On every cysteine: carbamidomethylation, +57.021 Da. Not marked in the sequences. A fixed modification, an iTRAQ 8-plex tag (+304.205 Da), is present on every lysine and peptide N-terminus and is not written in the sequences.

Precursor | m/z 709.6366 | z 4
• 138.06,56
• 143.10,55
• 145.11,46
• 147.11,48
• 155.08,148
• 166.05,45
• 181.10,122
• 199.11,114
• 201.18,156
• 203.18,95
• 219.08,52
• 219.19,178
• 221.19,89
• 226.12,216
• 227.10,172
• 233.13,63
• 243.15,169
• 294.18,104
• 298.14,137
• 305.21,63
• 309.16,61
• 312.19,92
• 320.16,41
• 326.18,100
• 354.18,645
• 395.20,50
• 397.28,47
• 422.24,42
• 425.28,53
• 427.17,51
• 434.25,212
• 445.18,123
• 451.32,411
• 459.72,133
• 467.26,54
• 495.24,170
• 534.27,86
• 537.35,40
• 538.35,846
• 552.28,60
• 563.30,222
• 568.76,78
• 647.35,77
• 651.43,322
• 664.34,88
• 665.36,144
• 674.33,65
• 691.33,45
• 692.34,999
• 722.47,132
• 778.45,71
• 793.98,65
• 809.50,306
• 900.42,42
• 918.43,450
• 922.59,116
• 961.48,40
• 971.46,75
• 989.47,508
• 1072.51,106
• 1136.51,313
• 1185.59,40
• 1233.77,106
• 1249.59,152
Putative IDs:
1. EEEPEAM[Oxidation]LPGAQPTLISAISK (prob. 99%)
Modifications: oxidation on M7
Calculated mass: 2834.5197 Da
Precursor error: -0.8 ppm
Explained intensity: 77%
Bonds covered: 14 of 20
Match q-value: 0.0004
Precursor neutral mass: 2834.517 Da
Fragment annotation:
- y1, 451.32
- y2, 538.35
- y3, 651.43
- y4, 722.47
- y5, 809.50
- y6, 922.59
- y9, 1233.77
- y13++, 793.98
- b1, 434.25
- b2, 563.30
- b3, 692.34
- b5, 918.43
- b6, 989.47
- b7, 1136.51
- b8, 1249.59
- b3-H2O, 674.33
- b5-H2O, 900.42
- b6-H2O, 971.46
- b7-CH4SO, 1072.51
- b8-CH4SO, 1185.59
- a3, 664.34
- a6, 961.48
- PG internal, 155.08
- PT-H2O internal, 181.10
- PT internal, 199.11
- AM[Oxidation] internal, 219.08
- QP internal, 226.12
- EP internal, 227.10
- PTL-H2O internal, 294.18
- PEA internal, 298.14
- PTL internal, 312.19
- PGAQ internal, 354.18
- PTLI internal, 425.28
- PEAM[Oxidation] internal, 445.18
- PGAQPT internal, 552.28
- cleaved tag, 305.21

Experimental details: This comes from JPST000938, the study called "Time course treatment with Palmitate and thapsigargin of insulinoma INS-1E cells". The sample was taken from Rattus rattus. Rat INS-1E insulinoma cells were treated with palmitate or thapsigargin over a time course (0, 4, 16, 24 h) in biological duplicate, each set labelled with iTRAQ 8-plex. The study maps the beta-cell proteome response to lipotoxicity and ER stress. Sample conditions: material: INS-1E insulinoma cells; strain: INS-1E. Digestion of the proteins employed trypsin. Instrument and fragmentation method: LTQ Orbitrap Velos, HCD.